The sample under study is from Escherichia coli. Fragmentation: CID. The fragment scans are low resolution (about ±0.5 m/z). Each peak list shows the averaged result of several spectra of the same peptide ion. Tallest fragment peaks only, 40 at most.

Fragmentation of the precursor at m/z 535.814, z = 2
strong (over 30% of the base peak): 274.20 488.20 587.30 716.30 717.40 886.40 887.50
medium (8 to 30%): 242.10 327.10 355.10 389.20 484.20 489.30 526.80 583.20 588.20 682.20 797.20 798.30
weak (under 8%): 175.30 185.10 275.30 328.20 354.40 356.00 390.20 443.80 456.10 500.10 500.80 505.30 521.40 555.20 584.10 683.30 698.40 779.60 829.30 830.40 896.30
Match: ALGIEVVDVR (99%)
Theoretical neutral mass: 1069.6132 Da
Cleavages seen: 8 of 9
Source protein: Modulator of FtsH protease HflC (hflC, P0ABC3)
Position in protein: 200-209
Organism: Escherichia coli
Order not fixed by the main ion series: A1-L2
Interpreted peaks: 274.20 y2 +VR, 389.20 y3 +D, 488.20 y4 +V, 587.30 y5 +V, 716.30 y6 +E, 829.30 y7 +I, 886.40 y8 +G, 443.80 y8++, 185.10 b2 +AL, 242.10 b3 +G, 355.10 b4 +I, 484.20 b5 +E, 583.20 b6 +V, 682.20 b7 +V, 896.30 b9 +DV, 698.40 y6-H2O, 327.10 a4, 456.10 a5, 555.20 a6, 526.80 precursor-H2O++, 356.00 b4 iso1, 390.20 y3 iso1, 489.30 y4 iso1, 584.10 b6 iso1, 588.20 y5 iso1, 683.30 b7 iso1, 717.40 y6 iso1, 830.40 y7 iso1, 887.50 y8 iso1